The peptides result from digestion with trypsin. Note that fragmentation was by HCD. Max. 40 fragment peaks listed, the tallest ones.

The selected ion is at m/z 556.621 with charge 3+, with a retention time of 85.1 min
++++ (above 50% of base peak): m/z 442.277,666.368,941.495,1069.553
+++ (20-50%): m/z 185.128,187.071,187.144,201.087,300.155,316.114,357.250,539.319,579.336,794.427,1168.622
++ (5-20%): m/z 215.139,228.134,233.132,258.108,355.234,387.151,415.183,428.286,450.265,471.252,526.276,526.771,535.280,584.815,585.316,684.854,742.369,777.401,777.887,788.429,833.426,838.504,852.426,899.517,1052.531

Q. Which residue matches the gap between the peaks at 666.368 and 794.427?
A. Difference 128.059, in line with glutamine (Q) (residue mass 128.059).

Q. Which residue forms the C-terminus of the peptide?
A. Arginine, written R.

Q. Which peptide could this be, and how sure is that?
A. {"IADAEVQFQSHPGIR": "99%"}

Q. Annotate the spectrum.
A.
  442.277 y4
  941.495 y8
  1069.553 y9
  666.368 y6
  316.114 internal DAE
  794.427 y7
  185.128 b2
  187.071 internal AD
  300.155 b3
  579.336 y5
  1168.622 y10
  201.087 internal AE
  777.887 y14^2
  526.771 y9-NH3^2
  1052.531 y9-NH3
  742.369 y13^2
  228.134 internal VQ
  387.151 internal ADAE
  585.316 y10^2 13C
  526.276 y9-H2O^2
  584.815 y10^2
  258.108 internal ADA
  684.854 y12^2
  415.183 internal DAEV
  535.280 y9^2
  777.401 y7-NH3
  471.252 y8^2

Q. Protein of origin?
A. Uncharacterized protein (CT1866, Q8KBC3), residues 180 to 194.

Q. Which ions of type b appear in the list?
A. b2 and b3.